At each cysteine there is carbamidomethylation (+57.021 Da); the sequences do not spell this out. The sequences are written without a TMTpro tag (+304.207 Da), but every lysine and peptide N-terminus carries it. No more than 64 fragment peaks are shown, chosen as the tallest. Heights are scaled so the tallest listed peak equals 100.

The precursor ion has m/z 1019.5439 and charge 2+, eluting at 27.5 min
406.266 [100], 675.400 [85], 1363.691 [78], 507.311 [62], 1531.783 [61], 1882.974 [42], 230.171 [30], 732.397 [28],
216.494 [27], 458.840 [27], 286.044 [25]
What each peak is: 406.266 -> b1 | 507.311 -> b2 | 675.400 -> b4 | 1363.691 -> y13 | 1531.783 -> y15
What it could be:
1) TTPAPSTNSVLSTSTNR [toss-up]

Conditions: Sample species: Mus musculus. Experimental condition: material: medial prefrontal cortex. Protein digestion was performed with trypsin. Tandem mass spectra were obtained on Orbitrap Fusion Lumos.